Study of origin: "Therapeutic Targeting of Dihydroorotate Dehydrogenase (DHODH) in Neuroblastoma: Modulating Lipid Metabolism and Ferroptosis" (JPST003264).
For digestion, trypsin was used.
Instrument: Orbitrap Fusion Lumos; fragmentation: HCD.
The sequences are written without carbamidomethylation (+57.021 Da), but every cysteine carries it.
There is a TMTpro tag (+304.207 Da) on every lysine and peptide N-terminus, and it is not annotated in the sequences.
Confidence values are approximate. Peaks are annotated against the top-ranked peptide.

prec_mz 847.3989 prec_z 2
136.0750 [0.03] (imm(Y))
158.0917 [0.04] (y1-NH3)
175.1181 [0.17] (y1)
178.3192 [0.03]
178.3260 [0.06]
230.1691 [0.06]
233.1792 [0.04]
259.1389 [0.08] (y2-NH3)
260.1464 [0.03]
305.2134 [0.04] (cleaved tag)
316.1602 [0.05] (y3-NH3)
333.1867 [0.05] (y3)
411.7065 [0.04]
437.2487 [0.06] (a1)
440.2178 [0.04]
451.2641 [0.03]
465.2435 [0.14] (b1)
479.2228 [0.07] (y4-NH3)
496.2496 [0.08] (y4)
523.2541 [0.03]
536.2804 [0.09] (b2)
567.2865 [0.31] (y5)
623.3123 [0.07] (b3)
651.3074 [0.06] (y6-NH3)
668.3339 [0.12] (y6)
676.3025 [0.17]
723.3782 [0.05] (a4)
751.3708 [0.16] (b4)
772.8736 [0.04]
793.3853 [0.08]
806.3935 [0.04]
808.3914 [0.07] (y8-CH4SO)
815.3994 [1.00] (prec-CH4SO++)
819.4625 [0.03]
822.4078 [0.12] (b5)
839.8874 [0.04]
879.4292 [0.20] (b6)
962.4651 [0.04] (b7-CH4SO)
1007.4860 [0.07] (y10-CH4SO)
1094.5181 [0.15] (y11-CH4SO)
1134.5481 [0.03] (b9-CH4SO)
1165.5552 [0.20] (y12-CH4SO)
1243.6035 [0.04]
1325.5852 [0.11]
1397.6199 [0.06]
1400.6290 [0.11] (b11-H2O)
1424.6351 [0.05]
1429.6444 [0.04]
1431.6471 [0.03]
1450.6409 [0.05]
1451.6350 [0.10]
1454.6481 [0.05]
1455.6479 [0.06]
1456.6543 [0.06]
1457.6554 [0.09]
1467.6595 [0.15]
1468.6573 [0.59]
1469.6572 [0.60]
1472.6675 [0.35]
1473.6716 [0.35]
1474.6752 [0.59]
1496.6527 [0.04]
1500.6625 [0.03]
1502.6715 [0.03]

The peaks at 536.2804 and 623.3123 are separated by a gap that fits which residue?
The gap equals 87.0319 and corresponds to serine (S), which has a residue mass of 87.0320.

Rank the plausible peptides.
#1 CASQAGM(+15.99)TAYGTR 0.99

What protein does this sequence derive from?
Calponin-3 (CNN3, Q15417), residues 173 to 185.

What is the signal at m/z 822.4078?
m/z 822.4078, ion b5, the first 5 residues (CASQA), charge 1+.